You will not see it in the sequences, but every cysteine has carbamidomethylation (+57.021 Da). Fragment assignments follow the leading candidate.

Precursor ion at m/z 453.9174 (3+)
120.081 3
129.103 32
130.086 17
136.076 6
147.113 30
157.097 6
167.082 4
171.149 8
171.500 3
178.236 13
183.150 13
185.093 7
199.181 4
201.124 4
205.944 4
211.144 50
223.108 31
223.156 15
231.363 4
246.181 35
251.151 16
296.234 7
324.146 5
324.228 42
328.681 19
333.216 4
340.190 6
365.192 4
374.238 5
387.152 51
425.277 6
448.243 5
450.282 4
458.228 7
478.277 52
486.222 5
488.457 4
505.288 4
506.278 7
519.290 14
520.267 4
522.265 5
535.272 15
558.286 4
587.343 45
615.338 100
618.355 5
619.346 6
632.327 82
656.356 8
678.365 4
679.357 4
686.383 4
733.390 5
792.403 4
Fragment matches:
ion	m/z
y1-H2O	129.10
y1-NH3	130.09
y1	147.11
PS-CO internal	157.10
PS-H2O internal	167.08
LP-CO internal	183.15
PS internal	185.09
LP internal	211.14
a2	223.16
y2	246.18
b2	251.15
INH internal	365.19
PSSD internal	387.15
y4	448.24
a4	450.28
b4	478.28
PSSDV internal	486.22
y5	535.27
a5	587.34
b5	615.34
y6	632.33
ID: HIINHLPSSDVK
Reliability: firm
Formula: C60H98N18O18 | Calculated monoisotopic mass: 1358.7306 Da | Bonds covered: 8 of 11 | From protein: Probable G-protein coupled receptor Mth-like 5 (LOC113499043, A0A7E5W3G5) | Taxon: Trichoplusia ni | Measured neutral mass: 1358.730 Da

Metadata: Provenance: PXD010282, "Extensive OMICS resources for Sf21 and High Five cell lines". Species in the dataset: Spodoptera frugiperda and Trichoplusia ni. Proteins were subjected to digestion with trypsin. Peaks come from MaxQuant's processed lists, in which most multiply charged fragments are given as 1+.